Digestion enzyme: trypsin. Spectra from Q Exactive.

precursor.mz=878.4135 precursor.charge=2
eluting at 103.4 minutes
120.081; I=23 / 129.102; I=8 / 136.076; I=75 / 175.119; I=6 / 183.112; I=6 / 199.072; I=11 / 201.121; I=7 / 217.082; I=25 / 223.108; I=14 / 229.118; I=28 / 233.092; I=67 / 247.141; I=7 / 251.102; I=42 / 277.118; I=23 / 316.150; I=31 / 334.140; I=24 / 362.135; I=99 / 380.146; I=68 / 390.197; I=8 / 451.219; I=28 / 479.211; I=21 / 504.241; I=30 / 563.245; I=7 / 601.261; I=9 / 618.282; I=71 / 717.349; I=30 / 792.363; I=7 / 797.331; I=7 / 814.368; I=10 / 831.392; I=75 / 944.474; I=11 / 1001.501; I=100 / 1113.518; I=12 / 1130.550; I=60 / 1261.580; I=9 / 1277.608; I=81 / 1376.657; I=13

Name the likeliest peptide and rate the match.
YSEVFEGINVNNNEK (0.99)

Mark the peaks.
120.08 is immonium F, 129.10 is y1-H2O, 136.08 is immonium Y, 199.07 is internal SE-H2O, 201.12 is internal EV-CO, 217.08 is internal SE, 223.11 is a2, 229.12 is internal EV, 233.09 is b2-H2O, 247.14 is internal VF, 251.10 is b2, 277.12 is internal FE, 316.15 is internal SEV, 334.14 is internal FEG, 362.14 is b3-H2O, 380.15 is b3, 390.20 is y3, 451.22 is a4, 479.21 is b4, 504.24 is y4, 601.26 is y5-NH3, 618.28 is y5, 717.35 is y6, 814.37 is y7-NH3, 831.39 is y7, 944.47 is y8, 1001.50 is y9, 1113.52 is y10-NH3, 1130.55 is y10, 1277.61 is y11, 1376.66 is y12

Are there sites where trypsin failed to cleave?
No site was missed.